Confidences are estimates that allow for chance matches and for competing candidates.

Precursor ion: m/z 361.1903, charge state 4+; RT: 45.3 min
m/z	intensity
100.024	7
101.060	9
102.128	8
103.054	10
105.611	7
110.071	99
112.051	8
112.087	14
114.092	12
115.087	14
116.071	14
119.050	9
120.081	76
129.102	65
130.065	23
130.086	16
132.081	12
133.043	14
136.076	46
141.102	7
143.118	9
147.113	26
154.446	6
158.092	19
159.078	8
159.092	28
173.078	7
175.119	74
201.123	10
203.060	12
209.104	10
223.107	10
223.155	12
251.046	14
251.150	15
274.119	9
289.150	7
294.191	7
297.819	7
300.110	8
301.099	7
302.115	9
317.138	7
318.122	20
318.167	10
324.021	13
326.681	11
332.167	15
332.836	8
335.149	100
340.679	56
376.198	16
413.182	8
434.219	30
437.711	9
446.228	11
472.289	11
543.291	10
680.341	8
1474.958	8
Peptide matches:
* KWDLHAASVVC[Carbamidomethyl]R (0.99)
Intensity explained: 51%
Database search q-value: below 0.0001
Protein match: Lysyl oxidase homolog 3 (LOXL3, P58215)
Peak labels: imm H = 110.071; imm R-17 = 112.087; imm C(cam) = 133.043; b(2)^2 = 158.092; imm W = 159.092; y(1) = 175.119; int HA = 209.104; int LH-28 = 223.155; int LH = 251.150; int WD-28 = 274.119; int WD = 302.115; y(2)-18 = 317.138; y(2)-17 = 318.122; b(5)-17^2 = 332.167; y(2) = 335.149; b(5)^2 = 340.679; b(6)^2 = 376.198; b(3)-17 = 413.182; y(3) = 434.219; b(8)-18^2 = 446.228; b(4) = 543.291

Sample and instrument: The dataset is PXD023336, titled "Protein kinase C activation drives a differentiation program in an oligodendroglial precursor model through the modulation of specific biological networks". The biological source of the sample is Homo sapiens. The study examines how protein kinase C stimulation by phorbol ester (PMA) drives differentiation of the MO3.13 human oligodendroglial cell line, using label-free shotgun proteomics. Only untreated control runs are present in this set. Sample details: strain: MO3.13 oligodendroglial cell line; material: cells; treatment: untreated control; medium: DMEM high glucose with 10% FBS. The peptides come from proteins digested with trypsin. Mass spectrometer Q Exactive, fragmentation HCD.